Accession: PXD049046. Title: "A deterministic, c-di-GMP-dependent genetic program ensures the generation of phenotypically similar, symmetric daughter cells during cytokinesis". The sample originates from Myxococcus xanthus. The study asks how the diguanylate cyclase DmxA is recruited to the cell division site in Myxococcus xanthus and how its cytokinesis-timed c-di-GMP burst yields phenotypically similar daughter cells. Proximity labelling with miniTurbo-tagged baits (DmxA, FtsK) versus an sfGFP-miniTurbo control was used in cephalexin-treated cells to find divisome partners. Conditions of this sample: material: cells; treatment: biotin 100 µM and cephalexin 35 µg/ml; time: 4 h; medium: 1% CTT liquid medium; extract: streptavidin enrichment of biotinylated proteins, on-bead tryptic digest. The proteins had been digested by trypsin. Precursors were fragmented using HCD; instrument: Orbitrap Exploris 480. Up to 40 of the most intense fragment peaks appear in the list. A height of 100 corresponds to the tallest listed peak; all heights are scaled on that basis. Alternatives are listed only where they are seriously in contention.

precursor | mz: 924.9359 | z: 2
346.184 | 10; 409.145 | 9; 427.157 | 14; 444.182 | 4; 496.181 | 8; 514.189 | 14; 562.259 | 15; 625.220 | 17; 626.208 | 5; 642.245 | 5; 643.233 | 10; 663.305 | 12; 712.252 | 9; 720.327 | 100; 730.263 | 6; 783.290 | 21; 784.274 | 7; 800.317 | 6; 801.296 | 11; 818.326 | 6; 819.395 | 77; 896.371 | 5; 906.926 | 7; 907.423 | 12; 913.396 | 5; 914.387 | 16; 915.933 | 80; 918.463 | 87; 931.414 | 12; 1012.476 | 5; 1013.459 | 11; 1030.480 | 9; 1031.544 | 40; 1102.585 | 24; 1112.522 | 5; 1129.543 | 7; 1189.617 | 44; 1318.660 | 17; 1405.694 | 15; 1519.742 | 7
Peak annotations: y3 at 346.184, b5-NH3 at 427.157, b5 at 444.182, b6-NH3 at 514.189, y5 at 562.259, b7-H2O at 642.245, b7-NH3 at 643.233, y6 at 663.305, y7 at 720.327, b8-NH3 at 730.263, b9-H2O at 800.317, b9-NH3 at 801.296, b9 at 818.326, y8 at 819.395, b10-H2O at 913.396, b10-NH3 at 914.387, precursor-H2O++ at 915.933, y9 at 918.463, b10 at 931.414, b11-H2O at 1012.476, b11-NH3 at 1013.459, b11 at 1030.480, y10 at 1031.544, y11 at 1102.585, b12-NH3 at 1112.522, b12 at 1129.543, y12 at 1189.617, y13 at 1318.660, y14 at 1405.694, y15 at 1519.742
Candidates, best first:
#1 QGGSNSESAIVVGTSEGNR, secure
Modifications: none
Molecular formula: C72H121N25O32
Monoisotopic mass: 1847.8609 Da
Error: -2.0 ppm
Order not shown by the fragments: Q1-S4, S15-E16, G17-R19